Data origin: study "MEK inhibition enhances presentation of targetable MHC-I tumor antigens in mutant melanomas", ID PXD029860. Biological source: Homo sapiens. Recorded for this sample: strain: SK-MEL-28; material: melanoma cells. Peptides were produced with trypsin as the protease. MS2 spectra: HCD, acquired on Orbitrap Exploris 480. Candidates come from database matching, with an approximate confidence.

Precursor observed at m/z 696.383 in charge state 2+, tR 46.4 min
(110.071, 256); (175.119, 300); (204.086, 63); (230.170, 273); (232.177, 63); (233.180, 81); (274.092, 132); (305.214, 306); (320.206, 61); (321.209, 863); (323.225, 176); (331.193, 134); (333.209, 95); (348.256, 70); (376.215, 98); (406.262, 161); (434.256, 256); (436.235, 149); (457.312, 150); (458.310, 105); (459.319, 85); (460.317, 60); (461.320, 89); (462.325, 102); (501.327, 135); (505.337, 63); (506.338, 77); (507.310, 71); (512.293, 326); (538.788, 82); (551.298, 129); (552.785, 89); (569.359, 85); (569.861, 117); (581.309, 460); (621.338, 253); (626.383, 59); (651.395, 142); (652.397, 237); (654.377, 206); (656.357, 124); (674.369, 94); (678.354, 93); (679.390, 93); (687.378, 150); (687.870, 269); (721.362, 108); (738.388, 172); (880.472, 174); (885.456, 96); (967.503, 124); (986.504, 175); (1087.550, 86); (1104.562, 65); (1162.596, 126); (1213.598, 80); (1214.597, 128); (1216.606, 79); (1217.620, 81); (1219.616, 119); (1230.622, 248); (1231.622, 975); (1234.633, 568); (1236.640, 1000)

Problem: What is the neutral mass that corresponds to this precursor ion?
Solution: 1390.751 Da. Working: subtract the proton mass 1.00728 from the m/z, then multiply by 2.

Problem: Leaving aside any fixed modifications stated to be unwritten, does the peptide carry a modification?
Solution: Yes. Present: a TMTpro tag on the N-terminus.

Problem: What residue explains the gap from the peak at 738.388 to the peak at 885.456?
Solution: The step is 147.068; phenylalanine (F) has residue mass 147.068 and matches it.

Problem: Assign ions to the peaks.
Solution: 175.119 y1 +R | 512.293 y4 +SHL | 738.388 y6 +PE | 885.456 y7 +F | 986.504 y8 +T | 406.262 b1 +[TMTpro]-T | 507.310 b2 +T | 654.377 b3 +F | 880.472 b5 +PE | 967.503 b6 +S | 1104.562 b7 +H | 552.785 b7++ | 721.362 y6-NH3 | 626.383 a3 | 687.378 precursor-H2O++ | 687.870 precursor-NH3++ | 110.071 immonium H | 305.214 intact tag

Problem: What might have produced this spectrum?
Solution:
#1 [TMTpro]-TTFPESHLR | 99%

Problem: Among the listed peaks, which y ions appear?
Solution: y1, y4, y6, y7 and y8.